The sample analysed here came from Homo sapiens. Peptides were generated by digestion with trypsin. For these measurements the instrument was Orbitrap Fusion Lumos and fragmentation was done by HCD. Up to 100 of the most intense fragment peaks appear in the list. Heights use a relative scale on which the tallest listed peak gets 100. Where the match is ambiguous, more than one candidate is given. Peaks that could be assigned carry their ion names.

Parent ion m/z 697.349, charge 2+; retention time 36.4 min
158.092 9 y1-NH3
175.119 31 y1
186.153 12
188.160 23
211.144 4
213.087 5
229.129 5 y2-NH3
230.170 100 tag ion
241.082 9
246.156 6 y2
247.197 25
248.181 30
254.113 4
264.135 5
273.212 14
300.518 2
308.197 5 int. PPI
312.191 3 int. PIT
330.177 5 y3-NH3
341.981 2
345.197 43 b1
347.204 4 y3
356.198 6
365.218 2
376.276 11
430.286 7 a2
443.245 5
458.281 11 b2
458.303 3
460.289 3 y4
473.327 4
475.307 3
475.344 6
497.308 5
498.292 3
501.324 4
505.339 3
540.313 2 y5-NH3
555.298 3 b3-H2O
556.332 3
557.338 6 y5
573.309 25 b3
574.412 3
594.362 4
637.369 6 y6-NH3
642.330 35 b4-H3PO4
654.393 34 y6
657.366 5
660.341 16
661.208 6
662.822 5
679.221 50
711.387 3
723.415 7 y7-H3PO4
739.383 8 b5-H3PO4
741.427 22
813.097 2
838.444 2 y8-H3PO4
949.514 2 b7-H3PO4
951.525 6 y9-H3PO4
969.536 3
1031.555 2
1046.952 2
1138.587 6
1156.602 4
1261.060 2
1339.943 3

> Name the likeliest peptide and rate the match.
[TMT6plex]-DIDS[Phospho]PPITAR - 99%

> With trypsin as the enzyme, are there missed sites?
No.